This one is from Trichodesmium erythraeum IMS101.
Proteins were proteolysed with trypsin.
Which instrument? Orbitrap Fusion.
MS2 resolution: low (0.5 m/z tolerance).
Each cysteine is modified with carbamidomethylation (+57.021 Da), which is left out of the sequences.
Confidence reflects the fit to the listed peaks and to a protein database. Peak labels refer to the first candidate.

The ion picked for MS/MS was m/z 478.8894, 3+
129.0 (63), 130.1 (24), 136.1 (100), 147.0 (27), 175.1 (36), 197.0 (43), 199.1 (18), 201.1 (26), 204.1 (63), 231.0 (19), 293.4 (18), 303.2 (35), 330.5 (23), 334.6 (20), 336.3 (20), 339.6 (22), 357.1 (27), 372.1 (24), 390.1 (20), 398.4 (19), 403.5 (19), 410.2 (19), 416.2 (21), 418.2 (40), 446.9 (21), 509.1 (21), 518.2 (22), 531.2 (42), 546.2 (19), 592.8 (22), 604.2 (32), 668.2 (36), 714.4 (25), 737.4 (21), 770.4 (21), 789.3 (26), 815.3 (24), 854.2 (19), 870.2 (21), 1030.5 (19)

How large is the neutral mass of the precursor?
1433.646 Da, which is the difference m/z − 1.00728 multiplied by 3.

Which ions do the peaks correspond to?
y1-18 at 129.0, imm. Y at 136.1, y1 at 147.0, y2 at 204.1, y3 at 303.2, y6(2+) at 334.6, y4 at 418.2, b8(2+) at 509.1, y5 at 531.2, y6 at 668.2, y7 at 815.3

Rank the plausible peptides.
YPTEEM(ox)HIDVGK
Confidence: 99%

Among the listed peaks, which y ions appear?
y1, y2, y3, y4, y5, y6 and y7.

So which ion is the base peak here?
The identity of the m/z 136.1 peak is imm. Y: the immonium ion of tyrosine.